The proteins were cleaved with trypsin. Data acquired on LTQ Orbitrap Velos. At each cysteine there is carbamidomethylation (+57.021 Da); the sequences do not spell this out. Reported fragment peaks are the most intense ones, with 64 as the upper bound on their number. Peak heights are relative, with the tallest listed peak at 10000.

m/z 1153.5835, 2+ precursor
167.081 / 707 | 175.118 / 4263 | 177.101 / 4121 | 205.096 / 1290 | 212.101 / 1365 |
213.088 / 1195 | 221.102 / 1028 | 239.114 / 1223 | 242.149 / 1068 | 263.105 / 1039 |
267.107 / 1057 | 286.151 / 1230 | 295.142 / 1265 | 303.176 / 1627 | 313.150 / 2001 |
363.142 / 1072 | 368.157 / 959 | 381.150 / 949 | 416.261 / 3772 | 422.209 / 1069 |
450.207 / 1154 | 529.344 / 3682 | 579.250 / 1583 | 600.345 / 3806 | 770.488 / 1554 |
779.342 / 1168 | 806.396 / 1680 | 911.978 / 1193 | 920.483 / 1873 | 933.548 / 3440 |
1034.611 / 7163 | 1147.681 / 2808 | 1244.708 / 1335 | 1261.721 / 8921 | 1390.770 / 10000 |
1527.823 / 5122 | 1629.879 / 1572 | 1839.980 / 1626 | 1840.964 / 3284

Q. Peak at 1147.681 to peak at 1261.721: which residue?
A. The interval measures 114.040 and matches asparagine (N), residue mass 114.043.

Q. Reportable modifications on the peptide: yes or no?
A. No.

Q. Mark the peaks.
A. 175.12 is y1 | 177.10 is a2 | 205.10 is b2 | 212.10 is internal-PN | 213.09 is internal-DP | 221.10 is internal-TH-18 | 239.11 is internal-TH | 242.15 is internal-LQ | 267.11 is internal-HE | 286.15 is y2-17 | 295.14 is internal-FF | 303.18 is y2 | 313.15 is internal-PNT | 363.14 is internal-HEN-18 | 368.16 is internal-THE | 381.15 is internal-HEN | 416.26 is y3 | 450.21 is internal-PNTH | 529.34 is y4 | 579.25 is internal-PNTHE | 770.49 is y6 | 779.34 is b7 | 911.98 is y15-17^2 | 920.48 is y15^2 | 933.55 is y7 | 1147.68 is y9 | 1244.71 is y10-17 | 1261.72 is y10 | 1390.77 is y11 | 1527.82 is y12 | 1839.98 is y15

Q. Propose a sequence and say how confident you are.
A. GFFDPNTHENLTYLQLLQR, probability 99%

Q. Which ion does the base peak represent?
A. You are looking at y11 at m/z 1390.770, which corresponds to the last 11 residues (ENLTYLQLLQR), charge 1+.